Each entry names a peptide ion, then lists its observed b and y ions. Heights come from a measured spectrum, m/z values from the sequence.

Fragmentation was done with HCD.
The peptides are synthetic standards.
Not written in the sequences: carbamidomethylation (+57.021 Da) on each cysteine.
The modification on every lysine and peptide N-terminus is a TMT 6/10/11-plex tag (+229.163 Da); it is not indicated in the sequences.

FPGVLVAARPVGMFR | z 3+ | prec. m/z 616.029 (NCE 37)
175.119	71	y1
377.239	71	b1
531.313	14	b3
570.858	29	b9^2
630.381	57	b4
706.370	57	y6
735.424	100	y14^2
743.465	43	b5
762.950	14	b13^2
836.484	14	b14^2

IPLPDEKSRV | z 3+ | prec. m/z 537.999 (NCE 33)
343.254	51	b1
359.742	8	y4^2
361.219	1	y3
424.264	77	y5^2
440.307	1	b2
481.777	2	y6^2
530.303	15	y7^2
553.391	14	b3
586.845	3	y8^2
626.389	7	b7^2
635.372	100	y9^2
669.905	2	b8^2
765.471	22	b5
894.513	2	b6
1059.600	4	y7

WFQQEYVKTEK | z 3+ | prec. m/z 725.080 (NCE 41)
376.276	61	y1
416.250	100	b1
482.316	17	y4^2
505.318	30	y2
531.850	13	y5^2
563.318	58	b2
606.366	65	y3
613.381	25	y6^2
677.903	13	y7^2
691.377	51	b3
741.932	16	y8^2
784.437	17	b8^2
805.961	15	y9^2
819.435	36	b4
834.961	3	b9^2
879.496	32	y10^2
899.482	7	b10^2
948.478	64	b5
963.624	32	y4
1062.692	17	y5
1111.541	40	b6
1210.609	25	b7
1225.756	17	y6
1354.798	9	y7
1482.857	7	y8
1567.867	2	b8
1610.915	3	y9
1757.984	1	y10

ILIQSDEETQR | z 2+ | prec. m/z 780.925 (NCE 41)
175.119	58	y1
303.178	12	y2
343.254	100	b1
404.225	30	y3
456.338	86	b2
533.268	21	y4
569.422	42	b3
662.310	53	y5
697.481	19	b4
777.337	6	y6
784.513	4	b5
864.369	9	y7
899.540	19	b6
992.428	9	y8
1028.583	8	b7
1105.512	12	y9
1157.625	4	b8
1218.596	15	y10
1386.731	5	b10

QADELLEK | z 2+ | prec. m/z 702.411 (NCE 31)
358.229	53	b1
376.276	58	y1
429.266	23	b2
505.318	35	y2
544.293	100	b3
618.402	30	y3
673.335	40	b4
731.486	30	y4
786.419	33	b5
860.529	72	y5
899.504	30	b6
975.556	24	y6
1028.546	37	b7
1046.593	56	y7